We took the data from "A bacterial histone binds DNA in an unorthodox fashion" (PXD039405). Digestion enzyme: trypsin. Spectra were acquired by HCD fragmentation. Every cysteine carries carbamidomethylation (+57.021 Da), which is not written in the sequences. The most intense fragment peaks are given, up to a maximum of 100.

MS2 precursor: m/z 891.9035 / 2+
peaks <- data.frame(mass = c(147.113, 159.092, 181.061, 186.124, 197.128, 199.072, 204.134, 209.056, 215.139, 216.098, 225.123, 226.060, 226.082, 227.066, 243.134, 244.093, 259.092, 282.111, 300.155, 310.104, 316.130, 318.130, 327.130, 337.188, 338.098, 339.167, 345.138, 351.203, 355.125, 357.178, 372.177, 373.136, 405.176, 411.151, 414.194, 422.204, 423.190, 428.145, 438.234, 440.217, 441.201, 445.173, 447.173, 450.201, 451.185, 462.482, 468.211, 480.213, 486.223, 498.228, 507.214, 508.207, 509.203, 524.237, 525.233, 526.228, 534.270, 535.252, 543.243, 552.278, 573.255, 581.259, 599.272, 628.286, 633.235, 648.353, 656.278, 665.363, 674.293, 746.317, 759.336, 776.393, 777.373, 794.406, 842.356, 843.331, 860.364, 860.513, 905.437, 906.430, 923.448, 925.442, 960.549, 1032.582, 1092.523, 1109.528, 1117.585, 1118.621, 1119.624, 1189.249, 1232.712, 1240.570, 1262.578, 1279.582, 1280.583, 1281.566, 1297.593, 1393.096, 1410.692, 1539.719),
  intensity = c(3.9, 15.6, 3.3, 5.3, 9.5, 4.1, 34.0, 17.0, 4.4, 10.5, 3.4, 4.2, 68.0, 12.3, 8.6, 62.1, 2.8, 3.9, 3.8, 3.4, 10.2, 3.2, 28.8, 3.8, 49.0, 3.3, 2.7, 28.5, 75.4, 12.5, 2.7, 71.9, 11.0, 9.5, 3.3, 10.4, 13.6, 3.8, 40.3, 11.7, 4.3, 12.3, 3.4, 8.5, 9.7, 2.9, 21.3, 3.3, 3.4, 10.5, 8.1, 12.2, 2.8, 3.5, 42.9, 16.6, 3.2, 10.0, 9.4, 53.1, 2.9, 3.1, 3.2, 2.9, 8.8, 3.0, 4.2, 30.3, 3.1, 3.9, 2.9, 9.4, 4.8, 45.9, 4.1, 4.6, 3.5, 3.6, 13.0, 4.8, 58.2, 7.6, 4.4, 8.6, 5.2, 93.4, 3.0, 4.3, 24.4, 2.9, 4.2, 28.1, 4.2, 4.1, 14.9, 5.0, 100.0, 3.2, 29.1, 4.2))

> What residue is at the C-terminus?
Lysine (K)

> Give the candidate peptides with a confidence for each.
ENELGMWEELNSFGK
Reliability: near certain

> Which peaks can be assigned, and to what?
y1 147.113, imm(W) 159.092, y2-H2O 186.124, y2 204.134, int EL-CO 215.139, a2 216.098, int EL-H2O 225.123, b2-H2O 226.082, b2-NH3 227.066, int EL 243.134, b2 244.093, int EE 259.092, int ELG 300.155, int WE 316.130, int MW 318.130, int NEL-H2O 339.167, a3 345.138, y3 351.203, b3-H2O 355.125, int NEL 357.178, int EEL 372.177, b3 373.136, y4 438.234, int WEE 445.173, int MWE 447.173, b4-H2O 468.211, b4 486.223, b5-H2O 525.233, y5-H2O 534.270, y5-NH3 535.252, b5 543.243, y5 552.278, b6-H2O 656.278, y6 665.363, y7-H2O 776.393, y7-NH3 777.373, y7 794.406, b7-H2O 842.356, b7-NH3 843.331, b7 860.364, y8-H2O 905.437, y8-NH3 906.430, y8 923.448, y9 1109.528, y10 1240.570, y11-H2O 1279.582, y11 1297.593, y13 1539.719